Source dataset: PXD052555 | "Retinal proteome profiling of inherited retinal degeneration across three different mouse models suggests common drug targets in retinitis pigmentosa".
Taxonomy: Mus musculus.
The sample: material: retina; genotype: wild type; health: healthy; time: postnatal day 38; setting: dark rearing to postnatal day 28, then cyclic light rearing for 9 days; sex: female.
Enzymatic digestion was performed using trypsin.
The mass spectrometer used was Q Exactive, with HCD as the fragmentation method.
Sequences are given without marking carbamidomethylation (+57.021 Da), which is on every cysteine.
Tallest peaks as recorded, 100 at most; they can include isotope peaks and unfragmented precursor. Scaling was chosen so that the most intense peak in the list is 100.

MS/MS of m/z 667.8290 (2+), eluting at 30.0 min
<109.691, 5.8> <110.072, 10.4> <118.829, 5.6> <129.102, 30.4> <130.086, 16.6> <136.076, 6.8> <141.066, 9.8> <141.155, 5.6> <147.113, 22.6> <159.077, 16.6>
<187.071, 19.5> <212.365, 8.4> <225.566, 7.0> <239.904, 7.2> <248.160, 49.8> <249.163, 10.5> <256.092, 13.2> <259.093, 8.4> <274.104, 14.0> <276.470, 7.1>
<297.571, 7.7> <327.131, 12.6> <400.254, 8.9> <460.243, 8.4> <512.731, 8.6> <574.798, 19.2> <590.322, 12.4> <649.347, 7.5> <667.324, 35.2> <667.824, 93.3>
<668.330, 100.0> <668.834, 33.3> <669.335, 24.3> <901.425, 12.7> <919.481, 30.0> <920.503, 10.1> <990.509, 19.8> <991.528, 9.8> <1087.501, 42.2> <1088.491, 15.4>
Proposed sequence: GESAASEIRADTK
ID confidence: high
Modified residues: none
Chemical formula: C53H91N17O23
Mass error: -2.9 ppm
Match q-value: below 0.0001
Protein's organism: Mus musculus
Order taken from the database: G1-E2, S6-I8, A10-D11
Peak annotations: 248.160 y2, 1087.501 b11, 129.102 y1-H2O, 919.481 y8, 147.113 y1, 990.509 y9, 187.071 b2, 574.798 y11++, 130.086 y1-NH3, 159.077 a2, 274.104 b3, 256.092 b3-H2O, 901.425 b9, 327.131 b4-H2O, 590.322 y5, 249.163 y2 isotope, 460.243 y8++